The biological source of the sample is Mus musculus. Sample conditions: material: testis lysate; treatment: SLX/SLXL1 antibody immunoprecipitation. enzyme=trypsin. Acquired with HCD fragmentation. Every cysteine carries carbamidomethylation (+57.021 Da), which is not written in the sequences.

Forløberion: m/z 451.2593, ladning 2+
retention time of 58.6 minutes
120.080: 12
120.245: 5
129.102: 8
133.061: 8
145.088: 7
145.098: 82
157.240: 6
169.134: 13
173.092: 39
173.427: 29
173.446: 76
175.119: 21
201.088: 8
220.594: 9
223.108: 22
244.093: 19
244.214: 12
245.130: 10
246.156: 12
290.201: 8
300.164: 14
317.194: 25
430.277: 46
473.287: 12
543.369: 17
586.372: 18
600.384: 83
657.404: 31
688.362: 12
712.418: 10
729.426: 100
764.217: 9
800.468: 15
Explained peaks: 175.119 -> y1, 246.156 -> y2, 317.194 -> y3, 430.277 -> y4, 600.384 -> y6, 729.426 -> y7, 800.468 -> y8, 173.092 -> b2, 300.164 -> y3-NH3, 145.098 -> a2, 201.088 -> int AE
Best candidate: TAEGILAAR
Confidence: 99%
Monoisotopic mass: 900.5029 Da | Error: +1.3 ppm | Explained intensity: 56% | Backbone bonds with an ion: 7 of 8 | Protein: C2 domain-containing protein 3 (C2cd3, Q52KB6) | Precursor neutral mass: 900.504 Da